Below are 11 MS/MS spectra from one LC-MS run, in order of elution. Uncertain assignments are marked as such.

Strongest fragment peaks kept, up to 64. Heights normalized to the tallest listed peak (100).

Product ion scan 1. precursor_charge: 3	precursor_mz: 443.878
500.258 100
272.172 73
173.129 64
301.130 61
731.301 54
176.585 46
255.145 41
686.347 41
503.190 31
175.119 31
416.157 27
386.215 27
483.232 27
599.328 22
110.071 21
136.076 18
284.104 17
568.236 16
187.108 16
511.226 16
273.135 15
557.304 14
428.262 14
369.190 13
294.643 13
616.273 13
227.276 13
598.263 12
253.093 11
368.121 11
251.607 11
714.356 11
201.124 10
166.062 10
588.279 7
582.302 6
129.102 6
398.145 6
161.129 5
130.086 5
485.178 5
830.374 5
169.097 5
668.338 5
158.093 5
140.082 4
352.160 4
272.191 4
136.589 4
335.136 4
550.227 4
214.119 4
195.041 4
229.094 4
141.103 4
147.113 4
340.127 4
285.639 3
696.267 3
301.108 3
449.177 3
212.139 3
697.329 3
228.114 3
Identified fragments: 175.12 -> y1+ +R, 272.17 -> y2+ +P, 136.59 -> y2++, 386.22 -> y3+ +N, 500.26 -> y4+ +N, 599.33 -> y5+ +V, 714.36 -> y6+ +D, 301.13 -> b2+ +YH, 416.16 -> b3+ +D, 503.19 -> b4+ +S, 616.27 -> b5+ +L, 731.30 -> b6+ +D, 830.37 -> b7+ +V, 158.09 -> y1-NH3+, 255.15 -> y2-NH3+, 369.19 -> y3-NH3+, 483.23 -> y4-NH3+, 582.30 -> y5-NH3+, 697.33 -> y6-NH3+, 398.15 -> b3-H2O+, 485.18 -> b4-H2O+, 598.26 -> b5-H2O+, 273.14 -> a2+, 588.28 -> a5+, 173.13 -> int. SL-CO, 201.12 -> int. SL, 214.12 -> int. VN, 229.09 -> int. NN, 253.09 -> int. HD, 340.13 -> int. HDS, 110.07 -> immonium H, 136.08 -> immonium Y
Call: YHDSLDVNNPR (99%)
Mods: none
Calculated mass: 1328.6109 Da
Cleavage: one end was not made by the enzyme

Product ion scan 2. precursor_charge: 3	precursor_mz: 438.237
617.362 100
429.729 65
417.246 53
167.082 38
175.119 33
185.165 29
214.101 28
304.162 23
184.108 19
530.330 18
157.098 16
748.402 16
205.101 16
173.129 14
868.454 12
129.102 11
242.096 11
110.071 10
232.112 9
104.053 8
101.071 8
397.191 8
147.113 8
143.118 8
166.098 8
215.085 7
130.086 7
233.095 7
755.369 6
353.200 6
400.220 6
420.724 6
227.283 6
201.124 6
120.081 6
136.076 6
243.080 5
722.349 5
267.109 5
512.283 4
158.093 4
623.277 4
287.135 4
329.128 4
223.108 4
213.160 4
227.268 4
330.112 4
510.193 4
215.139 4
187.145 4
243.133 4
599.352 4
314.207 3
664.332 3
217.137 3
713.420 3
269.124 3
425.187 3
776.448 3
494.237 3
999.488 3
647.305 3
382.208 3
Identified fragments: 147.11 -> y1+ +K, 512.28 -> y4+ +HEV, 755.37 -> y6+ +NE, 868.45 -> y7+ +L, 999.49 -> y8+ +M, 213.16 -> b2+ +VL, 314.21 -> b3+ +T, 129.10 -> y1-H2O+, 130.09 -> y1-NH3+, 185.17 -> a2+, 104.05 -> immonium M, 110.07 -> immonium H
Call: VLTMLNEHEVK (85%)
Mods: none
Calculated mass: 1311.6857 Da
Cleavage: one end was not made by the enzyme

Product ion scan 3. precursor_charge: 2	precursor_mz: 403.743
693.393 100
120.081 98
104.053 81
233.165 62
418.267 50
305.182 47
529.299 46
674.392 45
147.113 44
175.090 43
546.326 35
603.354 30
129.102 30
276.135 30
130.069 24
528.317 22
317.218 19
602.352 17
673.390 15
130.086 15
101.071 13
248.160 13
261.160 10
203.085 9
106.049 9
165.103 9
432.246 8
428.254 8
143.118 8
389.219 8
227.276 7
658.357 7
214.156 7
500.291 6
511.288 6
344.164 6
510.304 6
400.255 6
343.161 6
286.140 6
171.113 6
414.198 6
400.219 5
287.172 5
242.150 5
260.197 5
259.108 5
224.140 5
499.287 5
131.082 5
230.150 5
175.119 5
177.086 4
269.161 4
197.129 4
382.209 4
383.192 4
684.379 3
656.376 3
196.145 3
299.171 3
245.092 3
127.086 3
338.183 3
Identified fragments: 147.11 -> y1+ +K, 248.16 -> y2+ +T, 305.18 -> y3+ +G, 418.27 -> y4+ +L, 546.33 -> y5+ +Q, 693.39 -> y6+ +F, 261.16 -> b2+ +IF, 389.22 -> b3+ +Q, 129.10 -> y1-H2O+, 130.09 -> y1-NH3+, 230.15 -> y2-H2O+, 287.17 -> y3-H2O+, 400.26 -> y4-H2O+, 528.32 -> y5-H2O+, 529.30 -> y5-NH3+, 233.17 -> a2+, 143.12 -> int. LG-CO, 171.11 -> int. LG, 214.16 -> int. QL-CO, 242.15 -> int. QL, 276.14 -> int. FQ, 299.17 -> int. QLG, 400.22 -> int. QLGT, 101.07 -> immonium Q, 120.08 -> immonium F
Call: IFQLGTK (99%)
Mods: none
Calculated mass: 805.4698 Da
Cleavage: one end was not made by the enzyme

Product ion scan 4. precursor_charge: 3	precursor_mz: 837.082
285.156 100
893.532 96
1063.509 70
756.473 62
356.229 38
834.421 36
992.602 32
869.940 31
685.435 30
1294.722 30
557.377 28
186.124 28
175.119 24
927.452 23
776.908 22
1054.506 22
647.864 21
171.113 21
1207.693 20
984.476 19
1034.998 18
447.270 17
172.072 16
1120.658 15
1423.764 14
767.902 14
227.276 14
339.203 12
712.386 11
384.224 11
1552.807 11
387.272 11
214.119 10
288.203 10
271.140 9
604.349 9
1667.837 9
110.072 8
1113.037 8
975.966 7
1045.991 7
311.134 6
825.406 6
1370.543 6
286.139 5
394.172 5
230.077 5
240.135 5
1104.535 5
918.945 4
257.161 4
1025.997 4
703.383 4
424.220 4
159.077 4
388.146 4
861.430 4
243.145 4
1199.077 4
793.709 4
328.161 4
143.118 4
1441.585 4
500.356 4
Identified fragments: 175.12 -> y1+ +R, 288.20 -> y2+ +I, 387.27 -> y3+ +V, 500.36 -> y4+ +L, 557.38 -> y5+ +G, 685.44 -> y6+ +Q, 756.47 -> y7+ +A, 893.53 -> y8+ +H, 447.27 -> y8++, 992.60 -> y9+ +V, 1120.66 -> y10+ +Q, 1207.69 -> y11+ +S, 604.35 -> y11++, 1294.72 -> y12+ +S, 647.86 -> y12++, 1423.76 -> y13+ +E, 712.39 -> y13++, 1552.81 -> y14+ +E, 776.91 -> y14++, 1667.84 -> y15+ +D, 834.42 -> y15++, 869.94 -> y16++ +A, 927.45 -> y17++ +D, 984.48 -> y18++ +N, 1035.00 -> y19++ +T, 1063.51 -> y20++ +G, 1113.04 -> y21++ +V, 171.11 -> b2+ +IG, 285.16 -> b3+ +N, 384.22 -> b4+ +V, 703.38 -> y13-H2O++, 767.90 -> y14-H2O++, 861.43 -> y16-NH3++, 918.95 -> y17-NH3++, 975.97 -> y18-NH3++, 1026.00 -> y19-H2O++, 1054.51 -> y20-H2O++, 1104.54 -> y21-NH3++, 424.22 -> b5-NH3+, 143.12 -> a2+, 257.16 -> a3+, 356.23 -> a4+, 159.08 -> int. GT, 172.07 -> int. GN, 186.12 -> int. NV-CO, 214.12 -> int. NV, 230.08 -> int. ND, 271.14 -> int. GNV, 328.16 -> int. GNVG, 388.15 -> int. GTND, 110.07 -> immonium H
Call: IGNVGTNDADEESSQVHAQGLVIR (99%)
Mods: none
Calculated mass: 2508.2205 Da
Cleavage: one end was not made by the enzyme

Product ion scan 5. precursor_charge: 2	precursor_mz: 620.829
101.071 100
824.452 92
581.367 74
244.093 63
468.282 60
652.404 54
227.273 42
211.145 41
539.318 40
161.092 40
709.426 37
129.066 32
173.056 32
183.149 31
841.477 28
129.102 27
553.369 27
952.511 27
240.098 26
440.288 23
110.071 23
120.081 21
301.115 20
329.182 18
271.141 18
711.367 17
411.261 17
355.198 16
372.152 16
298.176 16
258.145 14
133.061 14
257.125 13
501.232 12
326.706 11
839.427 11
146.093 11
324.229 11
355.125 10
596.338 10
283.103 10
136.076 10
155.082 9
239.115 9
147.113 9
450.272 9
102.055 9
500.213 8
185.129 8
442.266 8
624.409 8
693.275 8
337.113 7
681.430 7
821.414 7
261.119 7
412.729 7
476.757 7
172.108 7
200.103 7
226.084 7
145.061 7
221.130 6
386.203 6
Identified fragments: 161.09 -> y2+ +AA, 211.15 -> b2+ +IP, 324.23 -> b3+ +I, 411.26 -> b4+ +S, 468.28 -> b5+ +G, 581.37 -> b6+ +I, 652.40 -> b7+ +A, 709.43 -> b8+ +G, 824.45 -> b9+ +D, 952.51 -> b10+ +Q, 271.14 -> y3-H2O+, 450.27 -> b5-H2O+, 183.15 -> a2+, 440.29 -> a5+, 553.37 -> a6+, 624.41 -> a7+, 681.43 -> a8+, 244.09 -> int. AGD, 258.15 -> int. ISG, 298.18 -> int. PIS, 301.12 -> int. GDQ, 329.18 -> int. SGIA, 355.20 -> int. PISG, 372.15 -> int. DQQ, 539.32 -> int. PISGIA, 101.07 -> immonium Q
Call: IPISGIAGDQQAA (99%)
Mods: none
Calculated mass: 1239.6459 Da
Cleavage: one end was not made by the enzyme

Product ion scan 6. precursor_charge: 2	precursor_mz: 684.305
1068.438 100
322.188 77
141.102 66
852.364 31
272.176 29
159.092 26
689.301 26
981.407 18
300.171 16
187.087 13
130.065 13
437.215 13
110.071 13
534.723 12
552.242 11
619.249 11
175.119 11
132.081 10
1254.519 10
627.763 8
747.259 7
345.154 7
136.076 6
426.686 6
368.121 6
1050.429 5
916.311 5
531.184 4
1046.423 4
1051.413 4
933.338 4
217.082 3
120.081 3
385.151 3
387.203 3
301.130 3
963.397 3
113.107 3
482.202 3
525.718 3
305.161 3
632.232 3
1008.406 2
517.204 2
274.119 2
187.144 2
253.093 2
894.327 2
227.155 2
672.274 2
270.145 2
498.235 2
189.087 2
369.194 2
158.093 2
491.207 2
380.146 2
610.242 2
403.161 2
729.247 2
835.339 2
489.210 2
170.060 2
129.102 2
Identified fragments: 175.12 -> y1+ +R, 322.19 -> y2+ +F, 437.22 -> y3+ +D, 552.24 -> y4+ +D, 689.30 -> y5+ +H, 345.15 -> y5++, 852.36 -> y6+ +Y, 426.69 -> y6++, 981.41 -> y7+ +E, 491.21 -> y7++, 1068.44 -> y8+ +S, 534.72 -> y8++, 1254.52 -> y9+ +W, 627.76 -> y9++, 300.17 -> b2+ +LW, 387.20 -> b3+ +S, 1046.42 -> b8+, 158.09 -> y1-NH3+, 305.16 -> y2-NH3+, 672.27 -> y5-NH3+, 835.34 -> y6-NH3+, 963.40 -> y7-H2O+, 482.20 -> y7-H2O++, 1050.43 -> y8-H2O+, 1051.41 -> y8-NH3+, 525.72 -> y8-H2O++, 619.25 -> y9-NH3++, 369.19 -> b3-H2O+, 498.24 -> b4-H2O+, 272.18 -> a2+, 189.09 -> int. SE-CO, 217.08 -> int. SE, 253.09 -> int. HD, 274.12 -> int. WS, 301.13 -> int. YH, 368.12 -> int. HDD, 380.15 -> int. SEY, 385.15 -> int. WSE-H2O, 403.16 -> int. WSE, 517.20 -> int. SEYH, 531.18 -> int. YHDD, 110.07 -> immonium H, 120.08 -> immonium F, 136.08 -> immonium Y, 159.09 -> immonium W
Call: LWSEYHDDFR (99%)
Mods: none
Calculated mass: 1366.5942 Da
Cleavage: one end was not made by the enzyme

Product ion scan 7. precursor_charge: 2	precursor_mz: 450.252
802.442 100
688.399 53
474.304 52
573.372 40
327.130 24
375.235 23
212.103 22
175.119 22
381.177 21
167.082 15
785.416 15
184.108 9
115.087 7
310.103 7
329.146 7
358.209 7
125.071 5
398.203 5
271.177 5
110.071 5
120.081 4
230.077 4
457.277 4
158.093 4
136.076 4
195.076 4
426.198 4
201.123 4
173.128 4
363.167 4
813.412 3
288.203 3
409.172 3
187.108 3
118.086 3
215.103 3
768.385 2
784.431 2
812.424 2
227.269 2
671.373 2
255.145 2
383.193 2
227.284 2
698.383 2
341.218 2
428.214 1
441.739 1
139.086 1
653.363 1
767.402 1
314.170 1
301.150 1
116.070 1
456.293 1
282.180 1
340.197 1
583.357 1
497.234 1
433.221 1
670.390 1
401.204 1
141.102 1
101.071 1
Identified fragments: 175.12 -> y1+ +R, 288.20 -> y2+ +I, 375.24 -> y3+ +S, 474.30 -> y4+ +V, 573.37 -> y5+ +V, 688.40 -> y6+ +D, 802.44 -> y7+ +N, 212.10 -> b2+ +PN, 327.13 -> b3+ +D, 426.20 -> b4+ +V, 158.09 -> y1-NH3+, 271.18 -> y2-NH3+, 358.21 -> y3-NH3+, 456.29 -> y4-H2O+, 457.28 -> y4-NH3+, 670.39 -> y6-H2O+, 671.37 -> y6-NH3+, 784.43 -> y7-H2O+, 785.42 -> y7-NH3+, 195.08 -> b2-NH3+, 310.10 -> b3-NH3+, 409.17 -> b4-NH3+, 184.11 -> a2+, 398.20 -> a4+, 441.74 -> prec-NH3++, 173.13 -> int. SI-CO, 187.11 -> int. VS, 201.12 -> int. SI, 215.10 -> int. DV, 230.08 -> int. ND, 314.17 -> int. DVV, 329.15 -> int. NDV, 401.20 -> int. DVVS, 428.21 -> int. NDVV
Call: PNDVVSIR (99%)
Mods: none
Calculated mass: 898.4872 Da
Cleavage: one end was not made by the enzyme

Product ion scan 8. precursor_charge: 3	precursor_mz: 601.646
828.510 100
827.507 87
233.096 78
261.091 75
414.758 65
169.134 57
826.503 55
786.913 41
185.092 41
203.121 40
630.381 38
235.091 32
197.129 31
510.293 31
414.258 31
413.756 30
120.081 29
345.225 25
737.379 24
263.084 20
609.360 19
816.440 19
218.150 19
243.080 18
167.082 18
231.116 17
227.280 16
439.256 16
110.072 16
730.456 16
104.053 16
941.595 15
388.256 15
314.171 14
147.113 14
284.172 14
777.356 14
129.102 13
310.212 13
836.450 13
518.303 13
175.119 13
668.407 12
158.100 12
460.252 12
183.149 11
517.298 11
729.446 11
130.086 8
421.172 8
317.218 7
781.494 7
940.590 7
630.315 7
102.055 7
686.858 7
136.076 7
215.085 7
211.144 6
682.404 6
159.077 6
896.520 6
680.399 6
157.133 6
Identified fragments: no ion series assigned
Call: not identified

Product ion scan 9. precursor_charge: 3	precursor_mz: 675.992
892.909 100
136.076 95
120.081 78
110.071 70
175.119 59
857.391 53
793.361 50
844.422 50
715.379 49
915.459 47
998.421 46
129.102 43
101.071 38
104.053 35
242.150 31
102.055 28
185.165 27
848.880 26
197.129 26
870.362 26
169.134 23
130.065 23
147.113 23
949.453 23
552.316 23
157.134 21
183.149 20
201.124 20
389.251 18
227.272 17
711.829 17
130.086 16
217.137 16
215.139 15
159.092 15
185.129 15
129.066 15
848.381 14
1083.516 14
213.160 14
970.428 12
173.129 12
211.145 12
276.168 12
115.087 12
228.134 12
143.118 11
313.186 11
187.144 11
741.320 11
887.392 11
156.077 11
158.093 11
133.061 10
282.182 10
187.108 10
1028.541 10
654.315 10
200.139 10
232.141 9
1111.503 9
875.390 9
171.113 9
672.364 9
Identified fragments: 175.12 -> y1+ +R, 276.17 -> y2+ +T, 389.25 -> y3+ +L, 552.32 -> y4+ +Y, 715.38 -> y5+ +Y, 844.42 -> y6+ +E, 915.46 -> y7+ +A, 1028.54 -> y8+ +L, 711.83 -> y11++ +D[Cation:Na]EQ, 793.36 -> y12++ +Y, 857.39 -> y13++ +Q, 892.91 -> y14++ +A, 949.45 -> y15++ +L, 129.07 -> b2+ +GA, 242.15 -> b3+ +L, 313.19 -> b4+ +A, 741.32 -> b7+ +QYD[Cation:Na], 870.36 -> b8+ +E, 998.42 -> b9+ +Q, 1111.50 -> b10+ +L, 158.09 -> y1-NH3+, 848.38 -> y13-H2O++, 848.88 -> y13-NH3++, 101.07 -> a2+, 970.43 -> a9+, 1083.52 -> a10+, 157.13 -> int. AL-CO, 185.13 -> int. AL, 187.14 -> int. LT-CO, 197.13 -> int. LT-H2O, 215.14 -> int. LT, 102.06 -> immonium E, 136.08 -> immonium Y
Call: GALAQYDEQLAEYYLTR and a sodium ion in place of a proton (+21.982 Da), position not fixed by the fragments (90%)

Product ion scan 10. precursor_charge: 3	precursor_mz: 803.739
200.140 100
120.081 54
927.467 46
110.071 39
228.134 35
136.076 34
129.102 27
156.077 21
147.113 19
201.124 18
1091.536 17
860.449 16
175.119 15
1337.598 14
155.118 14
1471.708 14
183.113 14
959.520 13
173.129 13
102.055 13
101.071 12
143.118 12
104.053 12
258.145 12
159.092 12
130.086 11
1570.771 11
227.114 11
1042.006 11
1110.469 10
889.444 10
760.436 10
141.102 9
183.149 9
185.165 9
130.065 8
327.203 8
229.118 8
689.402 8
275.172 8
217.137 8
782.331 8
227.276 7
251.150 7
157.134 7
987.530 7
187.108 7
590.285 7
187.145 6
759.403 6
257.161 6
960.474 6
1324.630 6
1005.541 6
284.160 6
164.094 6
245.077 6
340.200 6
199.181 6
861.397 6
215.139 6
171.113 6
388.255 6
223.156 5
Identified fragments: 147.11 -> y1+ +K, 275.17 -> y2+ +Q, 388.26 -> y3+ +I, 759.40 -> y6+ +NEQ, 860.45 -> y7+ +T, 959.52 -> y8+ +V, 1324.63 -> y11+ +DD[Cation:Na]I, 1471.71 -> y12+ +F, 1570.77 -> y13+ +V, 927.47 -> y16++ +PSV, 1042.01 -> y18++ +ND, 1091.54 -> y19++ +V, 228.13 -> b2+ +NI, 327.20 -> b3+ +V, 1337.60 -> b12+, 129.10 -> y1-H2O+, 130.09 -> y1-NH3+, 257.16 -> y2-H2O+, 258.15 -> y2-NH3+, 200.14 -> a2+, 173.13 -> int. VT-CO, 183.11 -> int. VT-H2O, 187.11 -> int. SV, 201.12 -> int. VT, 284.16 -> int. PSV, 101.07 -> immonium Q, 102.06 -> immonium E, 120.08 -> immonium F
Call: NIVNDPSVVFDDIVTNEQIQK and a sodium ion in place of a proton (+21.982 Da), position not fixed by the fragments (90%)

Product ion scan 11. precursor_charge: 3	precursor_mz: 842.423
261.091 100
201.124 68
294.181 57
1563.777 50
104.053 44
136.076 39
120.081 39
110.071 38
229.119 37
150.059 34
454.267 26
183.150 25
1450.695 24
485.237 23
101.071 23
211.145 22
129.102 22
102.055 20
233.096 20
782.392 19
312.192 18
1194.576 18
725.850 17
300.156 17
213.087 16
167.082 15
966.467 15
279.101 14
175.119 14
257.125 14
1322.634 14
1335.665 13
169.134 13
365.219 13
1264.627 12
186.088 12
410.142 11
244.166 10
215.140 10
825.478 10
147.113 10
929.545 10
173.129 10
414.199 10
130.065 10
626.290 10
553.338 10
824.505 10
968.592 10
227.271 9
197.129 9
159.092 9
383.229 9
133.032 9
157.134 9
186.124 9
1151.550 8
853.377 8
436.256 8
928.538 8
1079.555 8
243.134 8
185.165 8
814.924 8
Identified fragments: 150.06 -> y1+ +M, 279.10 -> y2+ +E, 410.14 -> y3+ +M, 229.12 -> b2+ +DL, 300.16 -> b3+ +A, 414.20 -> b4+ +N, 485.24 -> b5+ +A, 1194.58 -> b12+, 1322.63 -> b14+ +GA, 1450.70 -> b15+ +Q, 725.85 -> b15++, 1563.78 -> b16+ +L, 782.39 -> b16++, 261.09 -> y2-H2O+, 201.12 -> a2+, 183.15 -> int. LP-CO, 186.09 -> int. AN, 197.13 -> int. LT-H2O, 211.15 -> int. LP, 215.14 -> int. LT, 257.13 -> int. ANA, 294.18 -> int. PLT-H2O, 312.19 -> int. PLT, 383.23 -> int. PLTA, 454.27 -> int. PLTAA, 553.34 -> int. PLTAAV, 101.07 -> immonium Q, 102.06 -> immonium E, 104.05 -> immonium M, 110.07 -> immonium H
Call: DLANALDTSHGVGAQLPLTAAVMEM (99%)
Mods: none
Calculated mass: 2524.2302 Da
Cleavage: one end was not made by the enzyme

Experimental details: Proteolytic enzyme: trypsin. Fragmentation type: HCD.